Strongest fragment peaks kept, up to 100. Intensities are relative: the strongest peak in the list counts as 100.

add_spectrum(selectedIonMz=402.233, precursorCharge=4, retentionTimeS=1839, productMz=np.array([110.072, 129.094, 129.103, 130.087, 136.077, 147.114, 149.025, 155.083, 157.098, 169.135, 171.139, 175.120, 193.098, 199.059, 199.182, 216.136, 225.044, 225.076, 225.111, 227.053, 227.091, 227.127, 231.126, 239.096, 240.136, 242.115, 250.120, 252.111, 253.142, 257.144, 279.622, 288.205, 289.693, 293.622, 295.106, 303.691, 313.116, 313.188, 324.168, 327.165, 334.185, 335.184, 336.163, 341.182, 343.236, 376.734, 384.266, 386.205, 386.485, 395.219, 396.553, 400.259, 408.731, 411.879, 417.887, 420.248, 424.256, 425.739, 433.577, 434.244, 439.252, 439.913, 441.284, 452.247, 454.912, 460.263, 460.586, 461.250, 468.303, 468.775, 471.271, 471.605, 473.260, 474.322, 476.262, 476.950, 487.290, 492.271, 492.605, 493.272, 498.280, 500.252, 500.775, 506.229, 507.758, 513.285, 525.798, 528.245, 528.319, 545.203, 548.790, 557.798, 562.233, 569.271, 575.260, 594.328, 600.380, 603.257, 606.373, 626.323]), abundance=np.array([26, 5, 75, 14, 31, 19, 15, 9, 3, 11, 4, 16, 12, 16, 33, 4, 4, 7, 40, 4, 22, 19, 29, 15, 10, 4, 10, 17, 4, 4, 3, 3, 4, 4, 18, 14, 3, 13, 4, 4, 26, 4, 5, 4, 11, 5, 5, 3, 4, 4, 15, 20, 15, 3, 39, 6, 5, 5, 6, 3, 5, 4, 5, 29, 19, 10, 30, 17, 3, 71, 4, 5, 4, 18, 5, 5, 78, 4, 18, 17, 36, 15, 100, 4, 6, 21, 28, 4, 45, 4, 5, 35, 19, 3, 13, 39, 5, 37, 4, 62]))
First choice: LLKHNPSQRPM(ox)LR (confidence 99%)
PTMs: oxidation on M11
Molecular formula: C69H120N24O18S
Calculated monoisotopic mass: 1604.8933 Da
Bonds covered: 9 of 12
Source protein: Aurora kinase A (AURKA, O14965)
Protein positions: 363-375
Stretches of unproven order: Q8-M11
Fragment ions: 500.775: y8^2+, 468.775: y8-CH4SO^2+, 626.323: y10^2+, 594.328: y10-CH4SO^2+, 417.887: y10^3+, 498.280: y12^3+, 557.798: y9^2+, 199.182: a2, 460.586: y11^3+, 452.247: y7^2+, 525.798: y9-CH4SO^2+, 334.185: y8^3+, 110.072: immonium H, 474.322: b4-H2O, 175.120: y1, 408.731: y6^2+, 303.691: b5^2+, 169.135: b3-H2O^2+, 420.248: y7-CH4SO^2+, 376.734: y6-CH4SO^2+, 548.790: y9-H2O^2+, 606.373: b5, 288.205: y2

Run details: The sample was sourced from Homo sapiens. The protease used was trypsin. Fragmentation method: HCD.